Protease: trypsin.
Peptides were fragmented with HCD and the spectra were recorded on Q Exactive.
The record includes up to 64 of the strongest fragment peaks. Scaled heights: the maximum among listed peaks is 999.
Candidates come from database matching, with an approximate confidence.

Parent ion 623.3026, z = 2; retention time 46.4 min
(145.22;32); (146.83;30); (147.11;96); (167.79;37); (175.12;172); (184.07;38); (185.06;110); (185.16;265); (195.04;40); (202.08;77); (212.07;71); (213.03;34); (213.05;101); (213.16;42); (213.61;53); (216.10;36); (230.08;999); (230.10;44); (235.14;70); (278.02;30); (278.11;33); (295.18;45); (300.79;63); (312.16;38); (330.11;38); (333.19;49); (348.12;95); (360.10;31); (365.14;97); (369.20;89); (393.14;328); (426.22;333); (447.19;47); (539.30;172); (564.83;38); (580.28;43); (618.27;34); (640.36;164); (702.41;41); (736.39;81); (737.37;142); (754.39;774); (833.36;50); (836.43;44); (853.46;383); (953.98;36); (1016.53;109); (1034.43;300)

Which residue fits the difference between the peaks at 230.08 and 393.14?
Gap 163.06: tyrosine (Y), residue mass 163.06.

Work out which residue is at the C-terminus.
That is arginine (R).

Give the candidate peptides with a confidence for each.
DNYVNTIGH[Carbamidomethyl]R (confidence 0.90)

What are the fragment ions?
y1 175.12, a2 202.08, b2-H2O 212.07, b2-NH3 213.05, internal NT 216.10, b2 230.08, internal NY 278.11, a3 365.14, y2 369.20, b3 393.14, y3 426.22, y4 539.30, y5 640.36, y6-H2O 736.39, y6-NH3 737.37, y6 754.39, y7-NH3 836.43, y7 853.46, y8 1016.53

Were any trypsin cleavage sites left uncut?
Missed sites: 0.

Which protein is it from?
Enoyl-CoA delta isomerase 1, mitochondrial (Eci1, P23965), residues 178 to 187.

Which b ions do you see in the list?
b2 and b3.

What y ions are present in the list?
y1, y2, y3, y4, y5, y6, y7 and y8.